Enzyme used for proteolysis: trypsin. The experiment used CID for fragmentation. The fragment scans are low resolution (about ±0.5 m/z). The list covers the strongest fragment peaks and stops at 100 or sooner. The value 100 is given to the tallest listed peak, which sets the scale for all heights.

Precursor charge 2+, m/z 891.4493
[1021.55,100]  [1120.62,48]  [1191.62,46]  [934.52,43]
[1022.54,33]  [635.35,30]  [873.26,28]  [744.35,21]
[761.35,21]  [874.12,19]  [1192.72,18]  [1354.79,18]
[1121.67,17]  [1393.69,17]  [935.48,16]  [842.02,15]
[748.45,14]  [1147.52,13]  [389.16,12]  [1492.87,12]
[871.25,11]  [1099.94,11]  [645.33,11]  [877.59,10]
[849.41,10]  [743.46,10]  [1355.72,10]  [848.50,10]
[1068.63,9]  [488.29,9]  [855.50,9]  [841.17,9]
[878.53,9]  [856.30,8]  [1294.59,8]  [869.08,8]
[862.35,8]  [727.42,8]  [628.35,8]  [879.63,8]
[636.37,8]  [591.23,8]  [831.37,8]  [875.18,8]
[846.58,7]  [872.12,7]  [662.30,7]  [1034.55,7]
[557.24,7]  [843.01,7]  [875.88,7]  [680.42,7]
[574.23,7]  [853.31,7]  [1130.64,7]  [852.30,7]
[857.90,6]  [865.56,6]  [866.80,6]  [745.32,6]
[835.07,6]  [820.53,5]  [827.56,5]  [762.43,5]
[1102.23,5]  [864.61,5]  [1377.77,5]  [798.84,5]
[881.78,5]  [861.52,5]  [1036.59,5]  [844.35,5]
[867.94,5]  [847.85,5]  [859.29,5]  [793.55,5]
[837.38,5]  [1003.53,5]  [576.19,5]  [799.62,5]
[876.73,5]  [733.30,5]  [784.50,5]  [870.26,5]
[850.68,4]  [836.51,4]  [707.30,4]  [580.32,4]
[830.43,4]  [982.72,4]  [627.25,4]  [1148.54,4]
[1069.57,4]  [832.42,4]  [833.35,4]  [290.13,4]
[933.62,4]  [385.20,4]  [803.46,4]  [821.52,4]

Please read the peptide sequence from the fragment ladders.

Given a precursor m/z of 891.4493 and a charge of 2+, the neutral mass equals 1780.884 Da.

The y ions, taken from the C-terminus, build up from water plus a proton (19.018):
y2 290.13: +271.11 = tentatively D + R, order unknown
y3 389.16: +99.03 = V
y4 488.29: +99.13 = V
y5 635.35: +147.06 = F
y6 748.45: +113.10 = L/I
y7 877.59: +129.14 = E
y8 934.52: +56.93 = G
y9 1021.55: +87.03 = S
y10 1120.62: +99.07 = V
y11 1191.62: +71.00 = A
y12 1354.79: +163.17 = Y
Delta (MH+ - last y): 427.10 = a gap of unknown composition

b ladder, read from the N-terminal end, beginning with a proton (1.007):
b? 591.23: +590.22 = a gap of unknown composition
b? 662.30: +71.07 = A
b? 761.35: +99.05 = V
b? 848.50: +87.15 = S
b? 1034.55: +186.05 = tentatively W, or A + D, or E + G, or S + V, order unknown
b? 1147.52: +112.97 = L/I
b? 1294.59: +147.07 = F
b? 1393.69: +99.10 = V
b? 1492.87: +99.18 = V
Going from the last b ion to the whole peptide (MH+ minus water): 271.01 = tentatively D + R, order unknown

These steps get as far as [427.10 Da]YAVSGELFVV[271.11 Da], leaving the gaps open. L stands for leucine or isoleucine, which have the same mass.

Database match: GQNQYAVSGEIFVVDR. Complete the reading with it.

GQNQ accounts for the 427.10 gap (calc. 427.182).
DR accounts for the 271.11 gap (calc. 271.128).
Calculated mass 1780.874 Da; observed 1780.884 Da.

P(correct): 99%
Explained peaks: y9 at 1021.55, y10 at 1120.62, y11 at 1191.62, y8 at 934.52, y9 iso1 at 1022.54, y5 at 635.35, b7-NH3 at 744.35, b7 at 761.35, y11 iso1 at 1192.72, y12 at 1354.79, y10 iso1 at 1121.67, b13 at 1393.69, y8 iso1 at 935.48, y6 at 748.45, b11 at 1147.52, y3 at 389.16, b14 at 1492.87, b6-NH3 at 645.33, y7 at 877.59, b7-H2O at 743.46, y12 iso1 at 1355.72, b8 at 848.50, y4 at 488.29, b12 at 1294.59, y5 iso1 at 636.37, b5 at 591.23, b8-NH3 at 831.37, b6 at 662.30, b10 at 1034.55, b5-NH3 at 574.23, b7-NH3 iso1 at 745.32, b7 iso1 at 762.43, y9-H2O at 1003.53, b8-H2O at 830.43, b11 iso1 at 1148.54, b8-NH3 iso1 at 832.42, y2 at 290.13